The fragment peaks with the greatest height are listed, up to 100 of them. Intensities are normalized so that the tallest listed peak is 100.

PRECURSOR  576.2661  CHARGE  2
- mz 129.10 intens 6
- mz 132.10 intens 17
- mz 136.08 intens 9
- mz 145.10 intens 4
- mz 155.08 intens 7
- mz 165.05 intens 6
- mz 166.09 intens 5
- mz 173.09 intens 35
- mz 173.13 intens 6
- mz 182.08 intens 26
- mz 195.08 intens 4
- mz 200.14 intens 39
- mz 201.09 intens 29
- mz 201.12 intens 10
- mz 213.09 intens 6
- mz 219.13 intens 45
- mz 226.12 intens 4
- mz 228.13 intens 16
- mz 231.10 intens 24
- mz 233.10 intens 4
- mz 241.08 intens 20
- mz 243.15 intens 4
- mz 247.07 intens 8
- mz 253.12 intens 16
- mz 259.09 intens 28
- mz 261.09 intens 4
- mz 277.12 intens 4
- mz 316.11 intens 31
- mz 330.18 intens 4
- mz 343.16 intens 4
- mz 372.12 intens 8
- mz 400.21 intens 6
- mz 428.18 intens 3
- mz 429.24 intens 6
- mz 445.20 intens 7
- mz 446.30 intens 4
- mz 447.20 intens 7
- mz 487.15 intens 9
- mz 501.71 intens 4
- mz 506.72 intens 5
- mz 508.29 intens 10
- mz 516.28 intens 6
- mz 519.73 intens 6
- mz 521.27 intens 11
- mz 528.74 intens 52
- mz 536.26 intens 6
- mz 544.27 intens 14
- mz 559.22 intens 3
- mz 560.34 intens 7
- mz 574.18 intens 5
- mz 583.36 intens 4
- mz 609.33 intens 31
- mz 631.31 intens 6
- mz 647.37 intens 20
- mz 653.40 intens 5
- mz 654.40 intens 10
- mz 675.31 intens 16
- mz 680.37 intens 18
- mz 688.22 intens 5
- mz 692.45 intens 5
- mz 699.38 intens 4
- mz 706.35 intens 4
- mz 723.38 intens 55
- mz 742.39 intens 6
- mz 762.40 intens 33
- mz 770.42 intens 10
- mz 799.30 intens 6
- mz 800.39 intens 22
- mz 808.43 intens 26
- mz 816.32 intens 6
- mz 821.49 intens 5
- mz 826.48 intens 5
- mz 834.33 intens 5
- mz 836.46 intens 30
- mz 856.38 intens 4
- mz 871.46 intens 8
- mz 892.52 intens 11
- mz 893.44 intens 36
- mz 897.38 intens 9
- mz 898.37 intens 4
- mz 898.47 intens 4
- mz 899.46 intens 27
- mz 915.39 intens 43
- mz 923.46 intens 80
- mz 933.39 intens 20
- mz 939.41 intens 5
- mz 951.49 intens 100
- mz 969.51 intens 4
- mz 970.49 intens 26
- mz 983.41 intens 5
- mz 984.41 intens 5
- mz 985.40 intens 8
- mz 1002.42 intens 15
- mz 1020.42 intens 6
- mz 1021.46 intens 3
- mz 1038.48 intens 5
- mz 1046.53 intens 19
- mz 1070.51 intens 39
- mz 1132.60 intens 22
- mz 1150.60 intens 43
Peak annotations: 132.10: y1 +L, 219.13: y2 +S, 446.30: y4 +KV, 560.34: y5 +N, 647.37: y6 +S, 762.40: y7 +D, 893.44: y8 +M, 259.09: b2 +EE, 834.33: b7, 933.39: b8 +V, 1020.42: b9 +S, 201.12: y2-H2O, 241.08: b2-H2O, 372.12: b3-H2O, 487.15: b4-H2O, 574.18: b5-H2O, 688.22: b6-H2O, 816.32: b7-H2O, 915.39: b8-H2O, 1002.42: b9-H2O, 501.71: b9-H2O^2+, 231.10: a2, 330.18: SNK internal, 429.24: SNKV internal, 445.20: DSNK internal
Best match: EEMDSNKVSL (99%)
PTMs: none | Elemental formula: C46H78N12O20S | Error: +0.0 ppm | Bonds covered: 8 of 9 | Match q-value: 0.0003 | Protein's organism: Homo sapiens | Precursor neutral mass: 1150.518 Da | Order not shown by the fragments: none
Another precursor seems to contribute: AEDLNTRVAY/2 at m/z 576.29, with 182.08: y1, 201.09: b2, 253.12: y2, 316.11: b3, 508.29: y4, 609.33: y5, 723.38: y6, 800.39: b7, 836.46: y7, 899.46: b8, 951.49: y8, 970.49: b9

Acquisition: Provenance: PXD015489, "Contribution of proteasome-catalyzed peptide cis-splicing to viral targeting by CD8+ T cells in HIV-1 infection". Sample origin: Homo sapiens. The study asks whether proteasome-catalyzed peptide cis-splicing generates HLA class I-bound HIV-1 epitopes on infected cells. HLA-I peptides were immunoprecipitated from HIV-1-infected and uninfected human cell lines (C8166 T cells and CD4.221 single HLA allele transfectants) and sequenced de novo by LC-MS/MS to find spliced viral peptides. The peptides went into the measurement without being digested by a protease. Spectrometer: Orbitrap Fusion Lumos.